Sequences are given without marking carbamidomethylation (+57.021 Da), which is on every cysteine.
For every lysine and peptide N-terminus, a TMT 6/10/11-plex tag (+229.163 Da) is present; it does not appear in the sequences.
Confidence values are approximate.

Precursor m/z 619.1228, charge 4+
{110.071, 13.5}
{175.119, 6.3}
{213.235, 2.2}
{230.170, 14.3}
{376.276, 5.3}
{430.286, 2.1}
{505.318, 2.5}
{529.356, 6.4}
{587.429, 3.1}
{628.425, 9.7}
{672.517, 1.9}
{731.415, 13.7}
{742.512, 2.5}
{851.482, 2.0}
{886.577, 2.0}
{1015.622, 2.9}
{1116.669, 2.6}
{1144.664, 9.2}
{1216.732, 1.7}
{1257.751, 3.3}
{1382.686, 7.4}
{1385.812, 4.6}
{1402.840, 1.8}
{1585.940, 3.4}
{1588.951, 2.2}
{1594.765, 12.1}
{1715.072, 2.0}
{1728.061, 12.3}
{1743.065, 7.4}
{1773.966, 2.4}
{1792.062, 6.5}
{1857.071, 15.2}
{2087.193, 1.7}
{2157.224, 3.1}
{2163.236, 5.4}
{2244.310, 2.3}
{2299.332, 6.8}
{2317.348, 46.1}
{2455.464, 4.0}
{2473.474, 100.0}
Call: KIGEEEIQKPEEK - 0.99
Modified residues: only the fixed ones
Intensity explained: 51%
Cleavages seen: 10 of 12
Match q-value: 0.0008
From protein: Splicing factor 3A subunit 1 (SF3A1, Q15459)
Protein positions: 487-499
Organism: Homo sapiens
Annotation: cleaved tag 230.170; y1 376.276; y2 505.318; b1 587.429; a2 672.517; y4 731.415; b4 886.577; b5 1015.622; a6 1116.669; b6 1144.664; y6 1216.732; b7 1257.751; b8 1385.812; a9 1715.072; b9 1743.065; y11 1773.966; precursor 2473.474

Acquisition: organism=Homo sapiens. Digestion was done with trypsin. The spectra were recorded on Q Exactive HF-X. These are deconvoluted peaks, so an ion of higher charge, the precursor included, can appear at its 1+ m/z.